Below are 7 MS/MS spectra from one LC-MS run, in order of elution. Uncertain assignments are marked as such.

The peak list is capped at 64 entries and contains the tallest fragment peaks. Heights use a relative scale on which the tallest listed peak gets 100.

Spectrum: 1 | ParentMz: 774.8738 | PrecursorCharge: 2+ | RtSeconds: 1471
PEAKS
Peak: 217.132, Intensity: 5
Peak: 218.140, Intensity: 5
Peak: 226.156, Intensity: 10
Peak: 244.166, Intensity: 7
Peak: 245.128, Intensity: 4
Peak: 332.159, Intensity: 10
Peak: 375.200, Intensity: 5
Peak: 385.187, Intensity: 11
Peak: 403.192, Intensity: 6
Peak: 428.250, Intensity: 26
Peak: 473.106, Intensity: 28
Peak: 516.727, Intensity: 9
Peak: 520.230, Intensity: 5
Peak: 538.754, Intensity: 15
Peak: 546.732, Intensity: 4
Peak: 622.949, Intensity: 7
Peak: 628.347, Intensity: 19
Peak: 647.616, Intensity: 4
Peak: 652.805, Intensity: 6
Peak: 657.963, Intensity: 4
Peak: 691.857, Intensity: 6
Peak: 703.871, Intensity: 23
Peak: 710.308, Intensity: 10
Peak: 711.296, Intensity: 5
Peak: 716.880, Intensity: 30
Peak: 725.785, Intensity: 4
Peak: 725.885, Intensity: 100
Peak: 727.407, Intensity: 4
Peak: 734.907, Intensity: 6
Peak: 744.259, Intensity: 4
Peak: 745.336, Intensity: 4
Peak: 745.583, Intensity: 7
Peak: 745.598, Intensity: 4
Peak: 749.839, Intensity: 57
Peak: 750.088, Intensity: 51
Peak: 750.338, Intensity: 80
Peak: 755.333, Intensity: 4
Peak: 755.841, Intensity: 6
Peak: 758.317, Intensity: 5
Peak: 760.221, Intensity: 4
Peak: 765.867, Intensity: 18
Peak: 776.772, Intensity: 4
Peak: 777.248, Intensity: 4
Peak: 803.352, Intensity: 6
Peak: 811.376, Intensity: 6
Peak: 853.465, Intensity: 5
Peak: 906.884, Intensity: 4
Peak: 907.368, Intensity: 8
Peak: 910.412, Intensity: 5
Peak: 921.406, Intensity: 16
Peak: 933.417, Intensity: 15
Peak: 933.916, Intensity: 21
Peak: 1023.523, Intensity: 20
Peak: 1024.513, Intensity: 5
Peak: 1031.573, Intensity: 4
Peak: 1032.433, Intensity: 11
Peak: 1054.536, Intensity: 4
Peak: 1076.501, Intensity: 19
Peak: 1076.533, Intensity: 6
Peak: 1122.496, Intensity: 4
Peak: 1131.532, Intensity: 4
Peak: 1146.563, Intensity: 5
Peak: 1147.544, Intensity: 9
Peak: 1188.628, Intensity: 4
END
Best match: PFSAPKPQTS[Phospho]PSPK
Certainty: good, 90%
Lower-ranked matches: PFSAPKPQT[Phospho]SPSPK (speculative, 10%)
Localization is not certain.
Molecular formula: C67H106N17O23P
Calculated monoisotopic mass: 1547.7385 Da
Protein: Adenylyl cyclase-associated protein 1 (CAP1, Q01518)
Protein positions: 299-312
Assigned peaks under the best match:
244.166 y2
428.250 y4
921.406 y8
1146.563 y10
652.805 y12++
245.128 b2
332.159 b3
403.192 b4
628.347 b6
853.465 b8
226.156 y2-H2O
385.187 b4-H2O
1023.523 b10-H3PO4
217.132 a2
375.200 a4
725.885 p-H3PO4++
765.867 p-H2O++

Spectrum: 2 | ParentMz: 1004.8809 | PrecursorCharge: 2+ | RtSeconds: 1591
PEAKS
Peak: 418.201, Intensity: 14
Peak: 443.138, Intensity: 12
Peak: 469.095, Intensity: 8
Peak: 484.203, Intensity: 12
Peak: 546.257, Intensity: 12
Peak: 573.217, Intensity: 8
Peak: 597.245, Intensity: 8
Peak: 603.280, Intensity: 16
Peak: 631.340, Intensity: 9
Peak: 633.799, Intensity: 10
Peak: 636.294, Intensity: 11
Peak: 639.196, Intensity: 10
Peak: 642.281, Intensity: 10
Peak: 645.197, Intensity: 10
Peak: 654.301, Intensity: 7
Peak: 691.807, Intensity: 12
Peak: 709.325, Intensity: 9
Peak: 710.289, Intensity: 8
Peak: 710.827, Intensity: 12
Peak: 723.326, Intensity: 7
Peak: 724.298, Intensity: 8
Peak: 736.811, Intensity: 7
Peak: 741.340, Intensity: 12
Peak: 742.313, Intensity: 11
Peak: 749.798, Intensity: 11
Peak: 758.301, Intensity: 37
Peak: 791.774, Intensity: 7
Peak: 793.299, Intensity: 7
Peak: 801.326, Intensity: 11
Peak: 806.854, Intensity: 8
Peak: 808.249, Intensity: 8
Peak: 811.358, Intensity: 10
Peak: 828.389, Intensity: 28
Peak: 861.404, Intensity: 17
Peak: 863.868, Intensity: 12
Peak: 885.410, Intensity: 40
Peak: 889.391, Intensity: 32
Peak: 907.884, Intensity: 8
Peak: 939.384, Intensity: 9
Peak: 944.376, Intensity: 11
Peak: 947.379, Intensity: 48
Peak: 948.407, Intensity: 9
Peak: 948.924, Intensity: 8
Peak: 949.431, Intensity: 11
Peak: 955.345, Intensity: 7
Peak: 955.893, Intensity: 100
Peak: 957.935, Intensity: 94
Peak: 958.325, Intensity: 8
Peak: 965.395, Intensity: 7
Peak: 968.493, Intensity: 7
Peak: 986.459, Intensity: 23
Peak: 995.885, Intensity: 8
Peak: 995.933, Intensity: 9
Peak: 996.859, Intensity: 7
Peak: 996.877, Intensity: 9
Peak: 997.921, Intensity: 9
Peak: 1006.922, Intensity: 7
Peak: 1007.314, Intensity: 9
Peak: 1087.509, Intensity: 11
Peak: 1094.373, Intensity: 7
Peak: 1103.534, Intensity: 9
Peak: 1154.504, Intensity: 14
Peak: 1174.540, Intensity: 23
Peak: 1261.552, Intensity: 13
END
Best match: S[Phospho]DEESDYEIDDRDVNK
Certainty: good, 85%
Lower-ranked matches: SDEES[Phospho]DYEIDDRDVNK (speculative, 5%)
Localization is not certain.
Molecular formula: C77H118N21O40P
Calculated monoisotopic mass: 2007.7583 Da
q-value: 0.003
Protein: La-related protein 1 (LARP1, Q6PKG0)
Protein positions: 627-642
Assigned peaks under the best match:
861.404 y7
1103.534 y9
633.799 y10++
863.868 y14++
443.138 b4-H3PO4
645.197 b6-H3PO4
955.893 p-H3PO4++
995.885 p-H2O++

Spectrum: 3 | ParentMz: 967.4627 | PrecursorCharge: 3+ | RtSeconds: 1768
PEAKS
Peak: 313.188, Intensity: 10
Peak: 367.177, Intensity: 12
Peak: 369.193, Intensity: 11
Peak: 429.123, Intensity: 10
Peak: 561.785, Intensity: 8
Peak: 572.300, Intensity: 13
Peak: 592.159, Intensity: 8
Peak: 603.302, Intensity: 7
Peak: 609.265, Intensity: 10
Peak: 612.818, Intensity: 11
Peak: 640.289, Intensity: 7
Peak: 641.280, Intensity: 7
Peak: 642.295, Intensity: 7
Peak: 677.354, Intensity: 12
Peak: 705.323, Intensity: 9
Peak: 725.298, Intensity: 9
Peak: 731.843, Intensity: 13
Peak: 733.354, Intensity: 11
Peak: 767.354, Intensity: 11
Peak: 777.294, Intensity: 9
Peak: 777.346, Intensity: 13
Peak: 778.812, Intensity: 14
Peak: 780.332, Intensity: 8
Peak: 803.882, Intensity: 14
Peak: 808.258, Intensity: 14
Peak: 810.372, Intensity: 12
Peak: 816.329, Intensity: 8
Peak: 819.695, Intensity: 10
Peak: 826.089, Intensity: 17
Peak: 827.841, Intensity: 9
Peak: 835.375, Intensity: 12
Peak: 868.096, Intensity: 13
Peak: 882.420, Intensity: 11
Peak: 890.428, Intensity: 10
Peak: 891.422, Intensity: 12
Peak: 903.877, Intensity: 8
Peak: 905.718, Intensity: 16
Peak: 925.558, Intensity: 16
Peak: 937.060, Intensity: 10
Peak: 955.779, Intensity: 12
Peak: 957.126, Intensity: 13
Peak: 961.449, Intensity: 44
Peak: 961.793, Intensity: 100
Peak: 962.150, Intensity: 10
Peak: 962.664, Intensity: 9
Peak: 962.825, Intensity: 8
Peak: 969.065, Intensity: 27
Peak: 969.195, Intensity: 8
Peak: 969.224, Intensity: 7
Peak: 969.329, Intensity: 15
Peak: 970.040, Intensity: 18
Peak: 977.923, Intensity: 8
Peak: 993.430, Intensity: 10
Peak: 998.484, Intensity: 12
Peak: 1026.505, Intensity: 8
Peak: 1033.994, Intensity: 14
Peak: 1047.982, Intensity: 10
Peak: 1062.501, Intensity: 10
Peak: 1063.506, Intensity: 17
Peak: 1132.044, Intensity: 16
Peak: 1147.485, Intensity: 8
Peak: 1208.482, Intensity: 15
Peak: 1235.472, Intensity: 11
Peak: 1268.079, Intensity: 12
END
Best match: EPAENVHGAGGGAFPASQTPSKPASADGHR
Certainty: good, 90%
Molecular formula: C122H186N40O43
Calculated monoisotopic mass: 2899.3597 Da
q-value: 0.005
Protein: Proto-oncogene tyrosine-protein kinase Src (SRC, P12931)
Protein positions: 19-48
Assigned peaks:
369.193 y3
642.295 y6
810.372 y8
561.785 y11++
803.882 y16++
998.484 y21++
1033.994 y22++
1062.501 y23++
640.289 b6
777.346 b7
1147.485 b13
731.843 b16++
603.302 y12-H2O++
961.449 p-H2O+++
961.793 p-NH3+++

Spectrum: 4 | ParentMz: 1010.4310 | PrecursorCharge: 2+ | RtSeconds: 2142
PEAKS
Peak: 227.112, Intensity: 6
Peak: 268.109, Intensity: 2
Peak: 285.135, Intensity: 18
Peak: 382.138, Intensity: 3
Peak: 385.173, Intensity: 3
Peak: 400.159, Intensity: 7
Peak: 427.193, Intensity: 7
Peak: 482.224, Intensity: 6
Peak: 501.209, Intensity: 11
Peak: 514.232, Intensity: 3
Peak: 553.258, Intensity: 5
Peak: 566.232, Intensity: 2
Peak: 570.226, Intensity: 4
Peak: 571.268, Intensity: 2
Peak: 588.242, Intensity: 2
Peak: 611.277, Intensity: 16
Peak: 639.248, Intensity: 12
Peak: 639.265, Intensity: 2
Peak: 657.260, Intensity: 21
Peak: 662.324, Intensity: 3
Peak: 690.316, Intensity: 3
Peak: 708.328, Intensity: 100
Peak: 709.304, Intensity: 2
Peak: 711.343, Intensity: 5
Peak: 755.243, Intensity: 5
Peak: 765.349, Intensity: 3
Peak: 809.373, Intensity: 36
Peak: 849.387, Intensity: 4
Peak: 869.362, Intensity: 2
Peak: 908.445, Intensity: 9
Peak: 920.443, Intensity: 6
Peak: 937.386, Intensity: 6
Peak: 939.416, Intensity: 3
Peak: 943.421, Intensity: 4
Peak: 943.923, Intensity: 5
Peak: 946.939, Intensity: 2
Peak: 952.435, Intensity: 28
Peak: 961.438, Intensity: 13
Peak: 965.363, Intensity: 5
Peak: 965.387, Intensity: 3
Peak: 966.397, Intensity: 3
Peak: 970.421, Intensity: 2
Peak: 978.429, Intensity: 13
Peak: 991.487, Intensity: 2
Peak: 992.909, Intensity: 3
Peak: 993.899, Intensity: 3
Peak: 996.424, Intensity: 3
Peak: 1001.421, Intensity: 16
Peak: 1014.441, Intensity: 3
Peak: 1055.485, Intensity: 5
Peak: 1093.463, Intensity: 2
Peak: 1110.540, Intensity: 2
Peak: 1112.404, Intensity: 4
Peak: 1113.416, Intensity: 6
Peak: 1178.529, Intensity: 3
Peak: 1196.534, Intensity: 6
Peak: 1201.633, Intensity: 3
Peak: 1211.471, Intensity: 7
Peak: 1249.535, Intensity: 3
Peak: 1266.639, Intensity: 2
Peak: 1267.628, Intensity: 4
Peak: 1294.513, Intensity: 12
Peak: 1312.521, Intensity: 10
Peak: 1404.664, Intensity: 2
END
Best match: FHDTSS[Phospho]PLM[Oxidation]VTPPSAEAH
Certainty: firm, 98%
Molecular formula: C84H127N22O32PS
Calculated monoisotopic mass: 2018.8445 Da
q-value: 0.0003
Protein: Epidermal growth factor receptor substrate 15-like 1 (EPS15L1, Q9UBC2)
Protein positions: 103-120
Assigned peaks:
227.112 y2
427.193 y4
514.232 y5
611.277 y6
708.328 y7
809.373 y8
908.445 y9
1055.485 y10
285.135 b2
400.159 b3
501.209 b4
588.242 b5
755.243 b6
965.387 b8
1112.404 b9
1211.471 b10
1312.521 b11
690.316 y7-H2O
991.487 y10-CH4SO
711.343 y14-H3PO4++
570.226 b5-H2O
657.260 b6-H3PO4
1014.441 b9-H3PO4
1294.513 b11-H2O
937.386 a8
961.438 p-H3PO4++
978.429 p-CH4SO++
1001.421 p-H2O++
385.173 internal PSAE
482.224 internal PPSAE
553.258 internal PPSAEA
966.397 b8 iso1

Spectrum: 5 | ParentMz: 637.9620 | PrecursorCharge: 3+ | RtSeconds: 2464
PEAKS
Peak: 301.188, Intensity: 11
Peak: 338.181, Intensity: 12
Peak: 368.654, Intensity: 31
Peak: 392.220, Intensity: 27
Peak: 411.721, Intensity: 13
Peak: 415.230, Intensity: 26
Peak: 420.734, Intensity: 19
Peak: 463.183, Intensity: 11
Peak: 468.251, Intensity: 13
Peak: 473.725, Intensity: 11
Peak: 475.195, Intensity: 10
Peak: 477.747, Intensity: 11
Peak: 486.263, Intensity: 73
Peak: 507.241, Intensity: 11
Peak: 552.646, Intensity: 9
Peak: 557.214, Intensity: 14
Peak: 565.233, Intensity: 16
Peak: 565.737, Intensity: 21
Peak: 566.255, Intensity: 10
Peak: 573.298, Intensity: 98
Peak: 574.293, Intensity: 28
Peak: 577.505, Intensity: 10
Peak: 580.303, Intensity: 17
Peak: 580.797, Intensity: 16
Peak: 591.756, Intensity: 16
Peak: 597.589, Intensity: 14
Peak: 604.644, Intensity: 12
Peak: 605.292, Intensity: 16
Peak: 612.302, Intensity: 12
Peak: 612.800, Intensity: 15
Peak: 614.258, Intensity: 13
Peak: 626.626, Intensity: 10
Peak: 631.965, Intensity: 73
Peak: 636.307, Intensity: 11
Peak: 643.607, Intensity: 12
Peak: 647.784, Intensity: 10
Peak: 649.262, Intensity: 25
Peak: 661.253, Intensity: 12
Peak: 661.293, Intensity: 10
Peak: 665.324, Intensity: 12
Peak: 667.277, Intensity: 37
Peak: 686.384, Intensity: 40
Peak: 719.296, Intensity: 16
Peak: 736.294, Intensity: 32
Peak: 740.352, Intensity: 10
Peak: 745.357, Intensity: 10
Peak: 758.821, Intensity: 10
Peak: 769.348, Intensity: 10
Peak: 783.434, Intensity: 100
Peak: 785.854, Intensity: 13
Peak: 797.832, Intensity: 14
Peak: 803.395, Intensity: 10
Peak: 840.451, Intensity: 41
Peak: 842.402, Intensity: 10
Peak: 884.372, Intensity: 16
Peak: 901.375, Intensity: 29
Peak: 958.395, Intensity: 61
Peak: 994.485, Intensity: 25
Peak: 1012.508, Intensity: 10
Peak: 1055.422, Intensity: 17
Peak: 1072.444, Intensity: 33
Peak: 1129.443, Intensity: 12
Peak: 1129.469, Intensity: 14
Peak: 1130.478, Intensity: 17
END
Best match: RES[Phospho]LTSFGNGPLSAGGPGK
Certainty: good, 95%
Molecular formula: C78H127N24O30P
Calculated monoisotopic mass: 1910.8888 Da
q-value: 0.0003
Protein: Inositol 1,4,5-trisphosphate-gated calcium channel ITPR1 (ITPR1, Q14643)
Protein positions: 1762-1780
Assigned peaks:
301.188 y3
415.230 y5
486.263 y6
573.298 y7
686.384 y8
783.434 y9
392.220 y9++
840.451 y10
420.734 y10++
477.747 y11++
667.277 b5
901.375 b7
958.395 b8
1072.444 b9
1129.469 b10
565.233 b10++
411.721 y10-H2O++
994.485 y12-NH3
665.324 y15-NH3++
468.251 b4-H3PO4
649.262 b5-H2O
736.294 b6-H2O
368.654 b6-H2O++
803.395 b7-H3PO4
884.372 b7-NH3
1055.422 b9-NH3
661.293 b12-H2O++
769.348 b15-NH3++
631.965 p-H2O+++
565.737 b10++ iso1
1130.478 b10 iso1

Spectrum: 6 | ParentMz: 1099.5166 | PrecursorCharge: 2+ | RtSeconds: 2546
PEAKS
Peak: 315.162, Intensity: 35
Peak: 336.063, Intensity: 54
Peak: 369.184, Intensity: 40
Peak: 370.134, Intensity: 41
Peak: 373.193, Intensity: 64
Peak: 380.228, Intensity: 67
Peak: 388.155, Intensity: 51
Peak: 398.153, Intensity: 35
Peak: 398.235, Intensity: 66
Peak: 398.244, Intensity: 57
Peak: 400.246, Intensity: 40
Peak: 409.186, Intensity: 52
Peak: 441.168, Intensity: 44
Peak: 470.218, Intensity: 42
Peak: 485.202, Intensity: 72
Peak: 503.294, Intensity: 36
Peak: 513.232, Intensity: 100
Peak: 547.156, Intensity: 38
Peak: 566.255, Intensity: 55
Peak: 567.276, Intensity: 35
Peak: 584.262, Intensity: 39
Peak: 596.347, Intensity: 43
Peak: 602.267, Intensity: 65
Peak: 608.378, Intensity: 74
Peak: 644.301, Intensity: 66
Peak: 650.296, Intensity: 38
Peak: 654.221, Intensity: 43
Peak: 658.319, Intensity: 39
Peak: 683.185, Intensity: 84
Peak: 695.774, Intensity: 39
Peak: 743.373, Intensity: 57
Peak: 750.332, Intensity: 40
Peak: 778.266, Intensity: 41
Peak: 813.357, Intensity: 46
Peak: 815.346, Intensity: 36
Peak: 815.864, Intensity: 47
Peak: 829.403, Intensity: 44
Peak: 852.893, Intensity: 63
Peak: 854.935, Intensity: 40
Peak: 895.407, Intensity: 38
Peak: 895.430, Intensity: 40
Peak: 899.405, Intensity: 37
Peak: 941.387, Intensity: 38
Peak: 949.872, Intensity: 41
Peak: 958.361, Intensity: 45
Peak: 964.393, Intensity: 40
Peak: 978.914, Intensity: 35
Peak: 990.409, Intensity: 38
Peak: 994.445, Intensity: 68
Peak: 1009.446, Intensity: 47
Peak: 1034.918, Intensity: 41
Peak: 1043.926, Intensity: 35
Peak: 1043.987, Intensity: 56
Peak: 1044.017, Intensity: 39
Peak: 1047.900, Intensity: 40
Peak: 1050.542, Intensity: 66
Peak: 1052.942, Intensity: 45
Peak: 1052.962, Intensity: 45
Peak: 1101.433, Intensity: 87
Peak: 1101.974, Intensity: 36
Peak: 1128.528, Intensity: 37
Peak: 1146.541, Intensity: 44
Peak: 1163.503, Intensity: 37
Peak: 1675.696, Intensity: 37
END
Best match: EGGTASVATGPDSPS[Phospho]PVPLPPGK
Certainty: speculative, 20%
Lower-ranked matches: EGGTASVAT[Phospho]GPDSPSPVPLPPGK (speculative, 15%); EGGTASVATGPDS[Phospho]PSPVPLPPGK (speculative, 15%); EGGTAS[Phospho]VATGPDSPSPVPLPPGK (speculative, 10%)
Localization is not certain.
Assigned peaks under the best match:
398.244 y4
608.378 y6
602.267 b7
380.228 y4-H2O
485.202 b6-H2O
584.262 b7-H2O
1050.542 p-H3PO4++

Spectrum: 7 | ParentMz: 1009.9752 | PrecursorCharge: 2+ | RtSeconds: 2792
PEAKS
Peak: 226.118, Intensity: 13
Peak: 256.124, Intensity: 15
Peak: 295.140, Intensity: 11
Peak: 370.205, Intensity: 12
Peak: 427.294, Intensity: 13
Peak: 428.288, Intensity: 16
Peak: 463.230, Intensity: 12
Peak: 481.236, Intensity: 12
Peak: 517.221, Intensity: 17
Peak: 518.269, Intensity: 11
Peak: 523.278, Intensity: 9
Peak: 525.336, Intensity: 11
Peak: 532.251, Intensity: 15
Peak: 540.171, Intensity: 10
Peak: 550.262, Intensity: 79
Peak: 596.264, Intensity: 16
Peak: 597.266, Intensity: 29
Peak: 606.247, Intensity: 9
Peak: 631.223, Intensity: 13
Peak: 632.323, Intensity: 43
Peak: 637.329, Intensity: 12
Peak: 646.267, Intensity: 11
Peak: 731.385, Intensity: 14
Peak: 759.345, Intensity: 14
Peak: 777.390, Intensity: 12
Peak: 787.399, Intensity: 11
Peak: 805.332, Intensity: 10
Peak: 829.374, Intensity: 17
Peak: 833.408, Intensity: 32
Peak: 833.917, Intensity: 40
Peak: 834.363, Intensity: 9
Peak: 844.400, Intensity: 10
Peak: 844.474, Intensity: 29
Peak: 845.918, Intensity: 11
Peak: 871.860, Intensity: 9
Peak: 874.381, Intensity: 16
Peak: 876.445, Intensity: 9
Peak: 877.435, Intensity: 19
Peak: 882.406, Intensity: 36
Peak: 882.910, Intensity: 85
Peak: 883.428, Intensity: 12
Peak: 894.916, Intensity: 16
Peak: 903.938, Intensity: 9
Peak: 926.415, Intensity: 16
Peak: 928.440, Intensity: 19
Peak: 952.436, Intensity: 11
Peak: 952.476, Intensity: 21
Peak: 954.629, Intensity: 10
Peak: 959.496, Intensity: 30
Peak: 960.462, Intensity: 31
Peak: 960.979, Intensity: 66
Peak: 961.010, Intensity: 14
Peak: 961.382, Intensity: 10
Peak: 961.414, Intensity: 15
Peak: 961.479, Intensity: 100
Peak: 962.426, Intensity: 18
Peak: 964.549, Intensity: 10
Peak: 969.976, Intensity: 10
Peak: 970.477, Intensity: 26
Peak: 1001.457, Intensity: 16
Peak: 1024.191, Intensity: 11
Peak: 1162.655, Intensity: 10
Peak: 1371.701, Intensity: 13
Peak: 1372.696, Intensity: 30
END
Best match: PASPQS[Phospho]PESVDLVNEELK
Certainty: good, 90%
Molecular formula: C83H136N21O35P
Calculated monoisotopic mass: 2017.9245 Da
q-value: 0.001
Protein: Sodium/hydrogen exchanger 1 (SLC9A1, P19634)
Protein positions: 721-738
Assigned peaks:
632.323 y5
731.385 y6
844.474 y7
959.496 y8
1371.701 y12
882.406 y15++
481.236 b5
961.382 b9
833.408 y15-H3PO4++
952.436 y17-H2O++
463.230 b5-H2O
550.262 b6-H3PO4
631.223 b6-NH3
960.979 p-H3PO4++
1001.457 p-NH3++

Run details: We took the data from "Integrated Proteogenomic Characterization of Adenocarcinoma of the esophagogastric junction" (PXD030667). The sample was prepared from Homo sapiens. enzyme=trypsin. Instrument | autoflex.